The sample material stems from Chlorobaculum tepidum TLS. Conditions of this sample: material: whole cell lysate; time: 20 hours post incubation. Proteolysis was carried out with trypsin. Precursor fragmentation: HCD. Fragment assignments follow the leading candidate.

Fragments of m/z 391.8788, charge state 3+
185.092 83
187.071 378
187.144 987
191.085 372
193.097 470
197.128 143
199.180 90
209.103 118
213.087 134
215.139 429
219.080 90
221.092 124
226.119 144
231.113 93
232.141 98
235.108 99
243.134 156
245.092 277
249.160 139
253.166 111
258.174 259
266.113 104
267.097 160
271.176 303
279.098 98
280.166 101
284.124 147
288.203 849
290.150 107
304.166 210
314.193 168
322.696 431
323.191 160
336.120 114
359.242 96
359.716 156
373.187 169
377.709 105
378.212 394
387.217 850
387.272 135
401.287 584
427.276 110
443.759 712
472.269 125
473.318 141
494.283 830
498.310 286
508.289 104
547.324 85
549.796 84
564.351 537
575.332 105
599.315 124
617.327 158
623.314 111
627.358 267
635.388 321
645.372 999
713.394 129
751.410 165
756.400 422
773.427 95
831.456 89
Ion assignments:
258.17	y4^2
322.70	y5^2 +E
773.43	y6 +E
387.22	y6^2
443.76	y7^2 +L
494.28	y8^2 +T
187.07	b2 +GE
314.19	y2-NH3
427.28	y3-NH3
498.31	y4-NH3
627.36	y5-NH3
756.40	y6-NH3
378.21	y6-H2O^2
549.80	y9-H2O^2
Proposed sequence: GETLEEALRR
Confidence: confident
Mods: none | Mass error: -0.3 ppm | Intensity explained: 33% | Backbone bonds with an ion: 5 of 9 | Observed mass: 1172.615 Da | Stretches of unproven order: G1-E2, A7-R10